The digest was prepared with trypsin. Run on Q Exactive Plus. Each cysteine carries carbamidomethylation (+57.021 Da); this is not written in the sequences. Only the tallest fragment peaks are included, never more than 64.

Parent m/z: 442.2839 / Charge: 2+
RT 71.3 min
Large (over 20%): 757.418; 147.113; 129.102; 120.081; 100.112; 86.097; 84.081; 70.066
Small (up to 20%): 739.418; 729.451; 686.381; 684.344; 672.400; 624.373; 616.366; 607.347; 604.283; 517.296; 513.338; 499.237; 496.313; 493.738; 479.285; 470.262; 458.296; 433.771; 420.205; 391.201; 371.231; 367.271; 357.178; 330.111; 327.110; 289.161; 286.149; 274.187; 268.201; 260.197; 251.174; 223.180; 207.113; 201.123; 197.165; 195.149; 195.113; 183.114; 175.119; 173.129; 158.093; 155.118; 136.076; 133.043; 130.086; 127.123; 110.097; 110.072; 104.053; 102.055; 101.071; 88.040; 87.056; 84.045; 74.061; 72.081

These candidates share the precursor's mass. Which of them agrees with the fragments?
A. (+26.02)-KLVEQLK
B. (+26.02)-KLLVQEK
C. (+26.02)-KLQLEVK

Select A ((+26.02)-KLVEQLK). Totals of matched b and y ions: 10 for A, 5 for B and 5 for C.

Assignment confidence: 90%
Peak identities: [(147.113, "y1"), (260.197, "y2"), (517.296, "y4"), (616.366, "y5"), (729.451, "y6"), (155.118, "b1"), (268.201, "b2"), (367.271, "b3"), (496.313, "b4"), (624.373, "b5"), (129.102, "y1-H2O"), (130.086, "y1-NH3"), (371.231, "y3-NH3"), (251.174, "b2-NH3"), (479.285, "b4-NH3"), (607.347, "b5-NH3"), (127.123, "a1"), (433.771, "precursor-NH3^2"), (357.178, "int. VEQ"), (470.262, "int. LVEQ"), (72.081, "imm. V"), (84.045, "imm. E-H2O"), (84.081, "imm. K-NH3"), (86.097, "imm. L/I"), (101.071, "imm. Q"), (102.055, "imm. E")]